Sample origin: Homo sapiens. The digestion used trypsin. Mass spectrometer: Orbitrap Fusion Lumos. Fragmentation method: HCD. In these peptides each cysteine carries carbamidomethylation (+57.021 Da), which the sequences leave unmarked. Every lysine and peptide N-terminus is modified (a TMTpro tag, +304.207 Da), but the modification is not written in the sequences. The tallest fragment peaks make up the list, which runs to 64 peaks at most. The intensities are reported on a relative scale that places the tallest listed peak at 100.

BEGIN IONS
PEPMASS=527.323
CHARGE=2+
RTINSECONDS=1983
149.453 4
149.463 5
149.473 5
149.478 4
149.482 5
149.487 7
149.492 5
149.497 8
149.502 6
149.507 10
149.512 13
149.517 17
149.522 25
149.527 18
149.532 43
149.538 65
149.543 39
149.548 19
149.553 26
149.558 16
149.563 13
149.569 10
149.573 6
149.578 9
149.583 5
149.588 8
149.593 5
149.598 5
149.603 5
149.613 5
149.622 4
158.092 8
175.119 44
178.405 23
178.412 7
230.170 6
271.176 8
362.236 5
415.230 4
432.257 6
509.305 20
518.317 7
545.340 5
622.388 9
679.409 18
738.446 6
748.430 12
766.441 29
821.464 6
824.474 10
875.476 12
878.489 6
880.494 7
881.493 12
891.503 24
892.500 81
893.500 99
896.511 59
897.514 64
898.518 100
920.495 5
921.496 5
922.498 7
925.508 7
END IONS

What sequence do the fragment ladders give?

The precursor ion at m/z 527.323 carries charge 2+, so its neutral mass is 1052.631 Da.

y series, read from the C-terminus, beginning at water plus a proton (19.018):
y1 175.119: +156.101 = R
y ion 432.257: +257.138 = a mass that would fit R + T
y ion 545.340: +113.083 = L/I
From: last y ion; to: whole peptide (MH+); difference: 508.30 = a mass that would fit F + G, after taking off the terminal +304.21

For the b series, read from the N-terminus and start from a proton (1.007):
b1 362.236: +361.229 = G with the terminal +304.21
b2 509.305: +147.069 = F
b3 622.388: +113.083 = L/I
b4 679.409: +57.021 = G
b5 766.441: +87.032 = S
Last b -> MH+ - H2O (whole peptide): 269.19 = a mass that would fit L/I + R

Between the cleavages of b 766.441 and y 175.119, by the precursor mass: 113.09 = L/I

It matches GFLGSLR, which is 1052.630 Da by calculation. Note that the steps do not separate L from I.

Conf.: very strong
Interpreted peaks: 158.092 y1-NH3+, 175.119 y1+, 271.176 y2-NH3+, 362.236 b1+, 415.230 y4-NH3+, 432.257 y4+, 509.305 b2+, 518.317 precursor-H2O++, 545.340 y5+, 622.388 b3+, 679.409 b4+, 738.446 a5+, 748.430 b5-H2O+, 766.441 b5+